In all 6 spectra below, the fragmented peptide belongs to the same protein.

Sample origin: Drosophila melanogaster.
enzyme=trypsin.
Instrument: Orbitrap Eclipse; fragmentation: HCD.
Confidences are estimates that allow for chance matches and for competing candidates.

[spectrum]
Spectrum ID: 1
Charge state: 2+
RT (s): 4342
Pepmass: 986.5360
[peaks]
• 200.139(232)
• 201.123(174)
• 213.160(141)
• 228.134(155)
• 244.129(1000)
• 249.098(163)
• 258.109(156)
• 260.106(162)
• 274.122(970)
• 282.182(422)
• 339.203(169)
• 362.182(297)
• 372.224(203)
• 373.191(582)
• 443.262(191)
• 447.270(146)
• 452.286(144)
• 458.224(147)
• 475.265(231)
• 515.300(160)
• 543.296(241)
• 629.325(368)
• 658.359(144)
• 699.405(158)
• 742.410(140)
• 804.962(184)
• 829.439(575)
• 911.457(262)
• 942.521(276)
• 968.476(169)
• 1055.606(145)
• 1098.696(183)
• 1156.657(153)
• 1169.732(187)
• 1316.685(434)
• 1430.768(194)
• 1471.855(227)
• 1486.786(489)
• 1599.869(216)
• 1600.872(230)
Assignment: LC[Carbamidomethyl]VLGLC[Carbamidomethyl]TLISLGEAKPQ
Confidence: near certain
Runners-up: none
Peak assignments:
244.129 y2
372.224 y3
443.262 y4
629.325 y6
742.410 y7
829.439 y8
942.521 y9
1055.606 y10
1156.657 y11
1316.685 y12
1486.786 y14
1599.869 y15
274.122 b2
373.191 b3
543.296 b5
515.300 a5
200.139 int AK
201.123 int IS
213.160 int VL
258.109 int GEA
260.106 int C[Carbamidomethyl]V
1600.872 y15 M+1

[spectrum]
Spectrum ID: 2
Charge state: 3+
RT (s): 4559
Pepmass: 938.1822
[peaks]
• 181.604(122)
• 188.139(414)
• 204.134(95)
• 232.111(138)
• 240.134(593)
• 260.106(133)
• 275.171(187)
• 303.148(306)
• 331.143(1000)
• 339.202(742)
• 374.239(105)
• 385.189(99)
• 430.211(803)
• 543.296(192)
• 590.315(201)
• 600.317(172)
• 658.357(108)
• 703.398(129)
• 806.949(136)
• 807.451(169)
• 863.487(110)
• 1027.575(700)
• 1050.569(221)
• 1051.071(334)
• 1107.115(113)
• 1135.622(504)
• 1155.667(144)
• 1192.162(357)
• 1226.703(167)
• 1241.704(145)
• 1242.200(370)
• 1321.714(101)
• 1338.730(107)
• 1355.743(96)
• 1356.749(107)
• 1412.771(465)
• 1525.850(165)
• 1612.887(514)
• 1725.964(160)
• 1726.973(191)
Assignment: [Carbamidomethyl]-LC[Carbamidomethyl]VLGLC[Carbamidomethyl]TLISLGEAKPQVLSEVAGK
Confidence: very likely
Runners-up: none
Peak assignments:
204.134 y2
275.171 y3
374.239 y4
590.315 y6
703.398 y7
1027.575 y10
1155.667 y11
1226.703 y12
1355.743 y13
1412.771 y14
1525.850 y15
1612.887 y16
806.949 y16++
1725.964 y17
863.487 y17++
1050.569 y20++
1107.115 y21++
1135.622 y22++
1192.162 y23++
1241.704 y24++
1321.714 y25++
331.143 b2
430.211 b3
543.296 b4
600.317 b5
1338.730 y13-NH3
303.148 a2
232.111 int C[Carbamidomethyl]V-CO
260.106 int C[Carbamidomethyl]V
807.451 y16++ M+1
1051.071 y20++ M+1
1242.200 y24++ M+1
1356.749 y13 M+1
1726.973 y17 M+1

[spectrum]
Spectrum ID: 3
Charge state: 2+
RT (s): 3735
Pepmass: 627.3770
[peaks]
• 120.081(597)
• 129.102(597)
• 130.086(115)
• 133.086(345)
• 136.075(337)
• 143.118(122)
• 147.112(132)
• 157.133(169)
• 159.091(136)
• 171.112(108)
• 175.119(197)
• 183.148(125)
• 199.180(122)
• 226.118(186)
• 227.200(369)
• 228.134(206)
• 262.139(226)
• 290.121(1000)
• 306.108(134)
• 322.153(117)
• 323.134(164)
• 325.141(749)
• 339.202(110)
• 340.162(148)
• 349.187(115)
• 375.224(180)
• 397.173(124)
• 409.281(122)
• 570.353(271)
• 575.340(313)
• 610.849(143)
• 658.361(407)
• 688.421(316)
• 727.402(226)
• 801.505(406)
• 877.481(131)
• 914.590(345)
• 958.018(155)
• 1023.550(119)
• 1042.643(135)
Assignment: NPQLLLSILDK
Confidence: near certain
Runners-up: none
Peak assignments:
147.112 y1
262.139 y2
375.224 y3
575.340 y5
688.421 y6
801.505 y7
914.590 y8
1042.643 y9
570.353 y10++
340.162 b3
129.102 y1-H2O
130.086 y1-NH3
322.153 b3-H2O
323.134 b3-NH3
339.202 int PQL

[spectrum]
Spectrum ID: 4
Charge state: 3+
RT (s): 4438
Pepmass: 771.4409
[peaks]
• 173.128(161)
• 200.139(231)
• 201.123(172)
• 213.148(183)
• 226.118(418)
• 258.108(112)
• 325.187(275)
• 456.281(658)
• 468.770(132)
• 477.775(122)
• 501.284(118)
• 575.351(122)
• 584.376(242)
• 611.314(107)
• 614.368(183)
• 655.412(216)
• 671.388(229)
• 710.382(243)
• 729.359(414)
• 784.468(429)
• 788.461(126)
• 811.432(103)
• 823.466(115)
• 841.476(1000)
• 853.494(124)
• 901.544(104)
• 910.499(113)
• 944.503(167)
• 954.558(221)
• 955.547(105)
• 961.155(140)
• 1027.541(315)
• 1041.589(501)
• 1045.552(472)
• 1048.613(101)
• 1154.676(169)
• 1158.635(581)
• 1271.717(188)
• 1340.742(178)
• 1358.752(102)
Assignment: KLC[Carbamidomethyl]VLGLC[Carbamidomethyl]TLISLGEAKPQVL
Confidence: near certain
Runners-up: none
Peak assignments:
456.281 y4
584.376 y5
655.412 y6
841.476 y8
954.558 y9
1041.589 y10
1154.676 y11
501.284 b4
614.368 b5
671.388 b6
784.468 b7
944.503 b8
1045.552 b9
1158.635 b10
1271.717 b11
1358.752 b12
823.466 y8-H2O
1027.541 b9-H2O
1340.742 b12-H2O
173.128 int IS-CO
200.139 int AK
201.123 int IS
226.118 int PQ
258.108 int GEA
325.187 int PQV

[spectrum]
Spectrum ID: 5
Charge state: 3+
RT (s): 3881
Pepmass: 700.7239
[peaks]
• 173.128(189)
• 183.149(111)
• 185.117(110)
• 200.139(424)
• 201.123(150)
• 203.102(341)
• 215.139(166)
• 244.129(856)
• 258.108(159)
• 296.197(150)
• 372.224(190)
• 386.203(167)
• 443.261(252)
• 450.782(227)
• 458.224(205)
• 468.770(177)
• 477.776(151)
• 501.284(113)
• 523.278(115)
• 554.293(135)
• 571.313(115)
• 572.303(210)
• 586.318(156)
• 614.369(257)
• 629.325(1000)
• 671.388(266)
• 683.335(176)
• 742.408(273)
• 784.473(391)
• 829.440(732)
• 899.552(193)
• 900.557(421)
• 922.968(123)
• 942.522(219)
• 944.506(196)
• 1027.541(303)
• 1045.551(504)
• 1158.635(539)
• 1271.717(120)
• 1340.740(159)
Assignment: KLC[Carbamidomethyl]VLGLC[Carbamidomethyl]TLISLGEAKPQ
Confidence: near certain
Runners-up: none
Peak assignments:
244.129 y2
372.224 y3
443.261 y4
572.303 y5
629.325 y6
742.408 y7
829.440 y8
942.522 y9
501.284 b4
614.369 b5
671.388 b6
784.473 b7
944.506 b8
1045.551 b9
523.278 b9++
1158.635 b10
1271.717 b11
554.293 y5-H2O
1027.541 b9-H2O
571.313 b10-NH3++
1340.740 b12-H2O
173.128 int IS-CO
200.139 int AK
201.123 int IS
215.139 int TL
258.108 int GEA
386.203 int GEAK

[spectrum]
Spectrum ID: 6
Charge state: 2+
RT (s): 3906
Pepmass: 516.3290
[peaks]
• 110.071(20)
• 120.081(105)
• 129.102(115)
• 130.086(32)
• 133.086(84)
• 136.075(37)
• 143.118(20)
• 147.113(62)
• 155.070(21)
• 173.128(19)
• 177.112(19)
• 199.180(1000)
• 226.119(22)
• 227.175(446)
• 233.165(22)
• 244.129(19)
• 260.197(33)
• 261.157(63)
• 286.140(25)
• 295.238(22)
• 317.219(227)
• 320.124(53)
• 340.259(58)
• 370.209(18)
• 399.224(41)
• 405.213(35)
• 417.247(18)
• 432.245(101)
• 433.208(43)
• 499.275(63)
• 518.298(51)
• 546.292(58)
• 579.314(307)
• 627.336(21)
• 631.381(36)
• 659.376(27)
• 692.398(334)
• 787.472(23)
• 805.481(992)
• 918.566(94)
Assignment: LILLFDGLK
Confidence: near certain
Runners-up: none
Peak assignments:
147.113 y1
260.197 y2
317.219 y3
432.245 y4
579.314 y5
692.398 y6
805.481 y7
918.566 y8
227.175 b2
340.259 b3
129.102 y1-H2O
130.086 y1-NH3
787.472 y7-H2O
199.180 a2
286.140 int DGL
320.124 int FDG
433.208 int LFDG
120.081 immonium F

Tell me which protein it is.
GH01576p (msk, Q86NK4).

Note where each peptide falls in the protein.
NPQLLLSILDK (791-801), KLCVLGLCTLISLGEAKPQ (832-850), KLCVLGLCTLISLGEAKPQVL (832-852), LCVLGLCTLISLGEAKPQ (833-850), LCVLGLCTLISLGEAKPQVLSEVAGK (833-858), LILLFDGLK (863-871).

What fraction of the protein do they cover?
A total of 47 of 1049 residues (4%).